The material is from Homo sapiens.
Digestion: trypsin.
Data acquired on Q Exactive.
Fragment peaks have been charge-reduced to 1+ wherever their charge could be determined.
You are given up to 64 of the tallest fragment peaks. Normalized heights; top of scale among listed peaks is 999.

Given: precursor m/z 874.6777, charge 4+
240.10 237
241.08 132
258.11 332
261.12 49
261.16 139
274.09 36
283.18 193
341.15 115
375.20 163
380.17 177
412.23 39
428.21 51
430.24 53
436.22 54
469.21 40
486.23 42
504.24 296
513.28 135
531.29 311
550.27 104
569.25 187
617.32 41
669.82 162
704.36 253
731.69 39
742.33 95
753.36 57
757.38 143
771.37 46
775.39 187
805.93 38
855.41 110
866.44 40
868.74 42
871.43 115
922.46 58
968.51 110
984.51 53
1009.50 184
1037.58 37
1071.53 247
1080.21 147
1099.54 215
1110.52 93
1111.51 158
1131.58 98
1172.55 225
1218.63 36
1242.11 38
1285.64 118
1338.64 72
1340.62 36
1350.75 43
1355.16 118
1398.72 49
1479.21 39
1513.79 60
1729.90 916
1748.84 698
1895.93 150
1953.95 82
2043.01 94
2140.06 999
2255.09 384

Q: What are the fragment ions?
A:
- b2-H2O+, 240.10
- b2-NH3+, 241.08
- b2+, 258.11
- y2+, 261.16
- int. PGK, 283.18
- int. PEN, 341.15
- y3+, 375.20
- int. PGKF, 430.24
- int. YSFA, 469.21
- y4-H2O+, 486.23
- y4+, 504.24
- int. PGKFT, 531.29
- int. PENID, 569.25
- y5+, 617.32
- b12-H2O++, 669.82
- y6+, 704.36
- int. PFLC[Carbamidomethyl]SH, 742.33
- y7-H2O+, 757.38
- b7-NH3+, 771.37
- y7+, 775.39
- y8+, 922.46
- y9+, 1009.50
- y28+++, 1080.21
- b10-H2O+, 1110.52
- b10-NH3+, 1111.51
- y10+, 1172.55
- y11+, 1285.64
- b12-H2O+, 1338.64
- y12+, 1398.72
- y16+, 1895.93
- y17+, 2043.01
- y18+, 2140.06
- y19+, 2255.09

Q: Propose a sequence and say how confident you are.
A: QEPGKFTPENIDPFLC[Carbamidomethyl]SHLIYSFASIENNK - 0.99

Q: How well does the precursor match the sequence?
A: Referenced to the computed m/z of 874.6777, the error is 0.0 ppm.

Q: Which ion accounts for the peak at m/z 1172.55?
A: The ion y10+ accounts for m/z 1172.55: the last 10 residues (YSFASIENNK), charge 1+.